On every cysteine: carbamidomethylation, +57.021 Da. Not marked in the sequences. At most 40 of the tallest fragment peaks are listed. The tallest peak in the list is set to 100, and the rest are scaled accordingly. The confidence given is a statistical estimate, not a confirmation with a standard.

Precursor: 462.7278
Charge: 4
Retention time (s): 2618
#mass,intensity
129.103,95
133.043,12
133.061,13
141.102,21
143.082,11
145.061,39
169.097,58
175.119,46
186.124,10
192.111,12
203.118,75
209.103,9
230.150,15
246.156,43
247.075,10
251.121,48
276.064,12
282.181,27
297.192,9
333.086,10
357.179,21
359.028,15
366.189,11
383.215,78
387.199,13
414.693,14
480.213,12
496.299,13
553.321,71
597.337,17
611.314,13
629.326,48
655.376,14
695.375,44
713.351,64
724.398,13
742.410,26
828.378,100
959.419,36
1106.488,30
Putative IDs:
1) SGSTKPAIFMDCGIHAR [confident, 99%]
Formula: C78H126N24O24S2
Monoisotopic mass: 1846.8818 Da
Precursor error: +0.1 ppm
Matched intensity: 71%
Bond coverage: 11 of 16
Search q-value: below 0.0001
Fragment ions:
175.119,y1
246.156,y2
383.215,y3
192.111,y3^2
496.299,y4
553.321,y5
713.351,y6
357.179,y6^2
828.378,y7
414.693,y7^2
959.419,y8
480.213,y8^2
1106.488,y9
145.061,b2
629.326,b7
742.410,b8
366.189,y3-NH3
611.314,b7-H2O
724.398,b8-H2O
141.102,PA-CO internal
169.097,PA internal
209.103,HA internal
230.150,TK internal
247.075,MD internal
276.064,DC internal
282.181,PAI internal
297.192,KPA internal
333.086,DCG internal
133.043,C(cam) immonium

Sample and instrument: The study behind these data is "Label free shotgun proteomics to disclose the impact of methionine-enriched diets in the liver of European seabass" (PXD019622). The sample is from Dicentrarchus labrax. Conditions of this sample: material: liver; time: 85 days of feeding. Digestion protease: trypsin. The instrument used was Q Exactive.